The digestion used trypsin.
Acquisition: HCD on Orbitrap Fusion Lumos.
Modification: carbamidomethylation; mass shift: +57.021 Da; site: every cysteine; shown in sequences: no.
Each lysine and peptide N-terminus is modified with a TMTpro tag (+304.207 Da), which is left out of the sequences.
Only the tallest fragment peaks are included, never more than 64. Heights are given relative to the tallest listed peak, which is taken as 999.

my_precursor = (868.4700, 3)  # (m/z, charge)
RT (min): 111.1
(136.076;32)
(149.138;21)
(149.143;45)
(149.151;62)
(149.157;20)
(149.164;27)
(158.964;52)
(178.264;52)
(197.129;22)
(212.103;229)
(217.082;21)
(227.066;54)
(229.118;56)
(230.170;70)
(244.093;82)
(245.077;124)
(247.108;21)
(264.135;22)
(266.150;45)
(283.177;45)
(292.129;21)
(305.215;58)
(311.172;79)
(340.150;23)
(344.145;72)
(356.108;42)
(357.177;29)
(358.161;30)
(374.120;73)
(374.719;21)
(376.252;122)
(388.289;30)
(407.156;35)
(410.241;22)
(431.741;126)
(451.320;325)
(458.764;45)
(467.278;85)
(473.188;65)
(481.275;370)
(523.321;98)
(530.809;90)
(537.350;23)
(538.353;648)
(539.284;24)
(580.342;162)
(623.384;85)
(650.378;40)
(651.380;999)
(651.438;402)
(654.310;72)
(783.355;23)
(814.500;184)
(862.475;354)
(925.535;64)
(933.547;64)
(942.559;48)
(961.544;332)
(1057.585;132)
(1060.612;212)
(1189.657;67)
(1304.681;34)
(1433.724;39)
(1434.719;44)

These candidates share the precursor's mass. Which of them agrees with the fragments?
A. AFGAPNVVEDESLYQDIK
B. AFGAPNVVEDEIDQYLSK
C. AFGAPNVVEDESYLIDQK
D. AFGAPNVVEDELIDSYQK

B.

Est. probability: 99%
Matched peaks: 451.32 -> y1; 538.35 -> y2; 651.44 -> y3; 814.50 -> y4; 942.56 -> y5; 1057.59 -> y6; 376.25 -> b1; 523.32 -> b2; 580.34 -> b3; 651.38 -> b4; 862.48 -> b6; 961.54 -> b7; 1060.61 -> b8; 1189.66 -> b9; 1304.68 -> b10; 1433.72 -> b11; 925.54 -> y5-NH3; 623.38 -> a4; 933.55 -> a7; 212.10 -> internal PN; 217.08 -> internal ED-CO; 227.07 -> internal ED-H2O; 229.12 -> internal VE; 244.09 -> internal DQ; 245.08 -> internal ED; 264.14 -> internal QY-CO; 292.13 -> internal QY; 311.17 -> internal PNV; 340.15 -> internal DEI-H2O; 344.15 -> internal VED; 356.11 -> internal EDE-H2O; 357.18 -> internal IDQ; 358.16 -> internal DEI; 374.12 -> internal EDE; 407.16 -> internal DQY; 410.24 -> internal PNVV; 473.19 -> internal VEDE; 539.28 -> internal PNVVE; 654.31 -> internal PNVVED; 136.08 -> imm Y; 305.22 -> intact tag; 1434.72 -> b11 iso1